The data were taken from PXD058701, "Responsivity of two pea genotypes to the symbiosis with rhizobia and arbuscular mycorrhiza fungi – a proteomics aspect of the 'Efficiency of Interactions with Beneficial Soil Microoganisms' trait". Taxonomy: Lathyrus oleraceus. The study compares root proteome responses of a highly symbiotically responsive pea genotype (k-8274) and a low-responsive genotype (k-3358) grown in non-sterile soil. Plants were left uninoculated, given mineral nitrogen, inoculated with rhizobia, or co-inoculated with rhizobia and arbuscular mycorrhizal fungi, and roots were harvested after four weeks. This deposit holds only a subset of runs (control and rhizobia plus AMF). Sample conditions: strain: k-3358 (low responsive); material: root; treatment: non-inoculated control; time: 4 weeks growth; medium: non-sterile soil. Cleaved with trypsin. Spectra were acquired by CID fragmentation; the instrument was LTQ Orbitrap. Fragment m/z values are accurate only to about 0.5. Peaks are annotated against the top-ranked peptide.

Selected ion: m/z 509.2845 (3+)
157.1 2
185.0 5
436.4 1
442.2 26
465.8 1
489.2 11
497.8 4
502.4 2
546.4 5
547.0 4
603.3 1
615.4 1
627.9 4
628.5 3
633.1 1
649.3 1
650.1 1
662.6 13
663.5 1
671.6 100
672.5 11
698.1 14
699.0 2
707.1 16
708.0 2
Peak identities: 546.4 y9++ | 627.9 y10++ +Y | 671.6 y11++ +S | 707.1 y12++ +A | 185.0 b2 +LA | 662.6 y11-H2O++ | 442.2 y11-H2O+++ | 698.1 y12-H2O++ | 489.2 b5-NH3
Putative peptide: LASYAQNYINKLK - confident, 99%
Modifications: none
Calculated mass: 1524.8300 Da
Precursor mass error: +1.1 ppm
Bonds covered: 4 of 12
Order not shown by the fragments: A5-K13